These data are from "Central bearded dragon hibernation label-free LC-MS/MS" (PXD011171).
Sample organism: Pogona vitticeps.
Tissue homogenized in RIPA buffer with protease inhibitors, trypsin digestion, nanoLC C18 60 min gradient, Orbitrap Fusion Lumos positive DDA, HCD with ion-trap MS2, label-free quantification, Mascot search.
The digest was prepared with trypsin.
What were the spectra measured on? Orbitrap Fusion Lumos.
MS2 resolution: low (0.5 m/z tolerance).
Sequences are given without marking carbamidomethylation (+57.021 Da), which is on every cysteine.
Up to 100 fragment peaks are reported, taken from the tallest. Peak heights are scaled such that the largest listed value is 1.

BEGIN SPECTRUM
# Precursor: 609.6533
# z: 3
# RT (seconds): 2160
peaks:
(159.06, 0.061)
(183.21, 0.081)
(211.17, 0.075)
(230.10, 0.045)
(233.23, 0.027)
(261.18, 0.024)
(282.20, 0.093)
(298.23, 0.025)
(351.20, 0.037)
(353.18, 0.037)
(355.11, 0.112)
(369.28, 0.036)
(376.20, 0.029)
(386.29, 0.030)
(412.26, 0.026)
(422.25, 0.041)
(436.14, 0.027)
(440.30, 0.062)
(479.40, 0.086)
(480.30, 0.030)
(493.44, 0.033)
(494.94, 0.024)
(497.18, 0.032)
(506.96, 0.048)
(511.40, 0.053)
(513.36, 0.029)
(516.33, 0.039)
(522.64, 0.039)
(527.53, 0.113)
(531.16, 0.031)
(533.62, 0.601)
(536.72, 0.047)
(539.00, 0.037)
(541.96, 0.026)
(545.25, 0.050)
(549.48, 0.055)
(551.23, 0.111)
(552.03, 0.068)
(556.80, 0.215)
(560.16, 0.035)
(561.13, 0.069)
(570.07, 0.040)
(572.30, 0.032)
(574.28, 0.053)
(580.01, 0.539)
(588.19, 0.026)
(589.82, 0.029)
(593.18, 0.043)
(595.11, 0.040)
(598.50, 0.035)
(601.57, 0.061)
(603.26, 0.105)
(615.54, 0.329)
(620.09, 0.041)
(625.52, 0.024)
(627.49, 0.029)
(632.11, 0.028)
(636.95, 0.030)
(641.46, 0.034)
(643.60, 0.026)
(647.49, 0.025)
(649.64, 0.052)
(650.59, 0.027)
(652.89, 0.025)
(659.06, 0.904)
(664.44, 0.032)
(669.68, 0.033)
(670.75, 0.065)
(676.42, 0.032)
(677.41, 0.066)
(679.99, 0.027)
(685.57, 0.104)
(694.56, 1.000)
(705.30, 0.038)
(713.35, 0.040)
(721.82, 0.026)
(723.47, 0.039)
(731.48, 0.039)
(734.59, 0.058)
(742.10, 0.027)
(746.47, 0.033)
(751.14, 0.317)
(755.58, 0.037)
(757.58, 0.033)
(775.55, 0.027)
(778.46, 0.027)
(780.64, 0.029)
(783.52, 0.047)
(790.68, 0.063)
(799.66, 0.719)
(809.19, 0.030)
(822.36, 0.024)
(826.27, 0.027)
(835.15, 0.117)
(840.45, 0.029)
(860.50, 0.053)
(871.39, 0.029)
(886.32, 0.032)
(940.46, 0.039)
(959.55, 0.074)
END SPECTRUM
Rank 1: SAAPLASAGGSPSAGGGRVTR
ID confidence: 0.99
PTMs: none; Chemical formula: C74H127N27O27; Theoretical neutral mass: 1825.9395 Da; Error: -0.8 ppm; Explained intensity: 60%; Bond coverage: 10 of 20; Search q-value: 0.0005; From protein: Protein-serine/threonine kinase (PDK4, A0A6J0SWQ8); Organism: Pogona vitticeps
Peak assignments: y16++ (694.56) | y15++ (659.06) | y18++ (799.66) | y18+++ (533.62) | y13++ (580.01) | y14++ (615.54) | y17++ (751.14) | y19++ (835.15) | y18-H2O+++ or b13++ (527.53) | y12++ or y19-H2O+++ (551.23) | y16-H2O++ (685.57) | y10++ (479.40) | b5 (440.30) | b2 (159.06) | y9 (860.50) | b6 (511.40) | b10 (783.52) | b3 (230.10)